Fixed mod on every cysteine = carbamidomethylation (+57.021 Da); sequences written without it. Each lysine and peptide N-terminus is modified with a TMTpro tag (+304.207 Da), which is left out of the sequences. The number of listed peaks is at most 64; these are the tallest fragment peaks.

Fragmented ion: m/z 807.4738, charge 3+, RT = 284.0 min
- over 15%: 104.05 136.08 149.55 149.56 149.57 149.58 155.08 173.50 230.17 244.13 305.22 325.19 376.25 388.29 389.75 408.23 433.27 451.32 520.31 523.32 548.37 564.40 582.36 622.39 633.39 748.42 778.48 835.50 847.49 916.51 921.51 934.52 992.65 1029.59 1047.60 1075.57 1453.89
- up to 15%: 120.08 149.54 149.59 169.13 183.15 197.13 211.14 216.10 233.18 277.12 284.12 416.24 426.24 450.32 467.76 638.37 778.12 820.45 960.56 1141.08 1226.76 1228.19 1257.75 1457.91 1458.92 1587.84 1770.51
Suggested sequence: QSIDVSLPLNTLGPVMK
Confidence in the match: 0.99
Modified residues: only the fixed ones
Calculated monoisotopic mass: 2419.4006 Da
Bond coverage: 12 of 16
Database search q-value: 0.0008
Source protein: AP-2 complex subunit beta (Ap2b1, Q9DBG3)
Organism: Mus musculus
Neutral mass: 2419.400 Da
Cleavage: one end was not made by the enzyme
Ion assignments:
104.05: Imm-M
155.08: int(GP)
169.13: int(PV-28)
183.15: int(LP-28)
197.13: int(PV)
211.14: int(LP)
216.10: int(NT)
305.22: tag ion
325.19: int(PLN)
389.75: y4^2+
426.24: int(PLNT)
433.27: b1
451.32: y1
520.31: b2
582.36: y2
633.39: b3
748.42: b4
778.48: y4
835.50: y5
847.49: b5
916.51: b6-18
934.52: b6
1029.59: b7-18
1047.60: b7
1257.75: b9

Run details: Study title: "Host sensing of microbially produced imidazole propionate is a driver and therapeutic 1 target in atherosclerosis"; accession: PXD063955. The sample under study is from Mus musculus. Proteins were subjected to digestion with trypsin. Acquisition details: instrument Orbitrap Fusion, fragmentation HCD.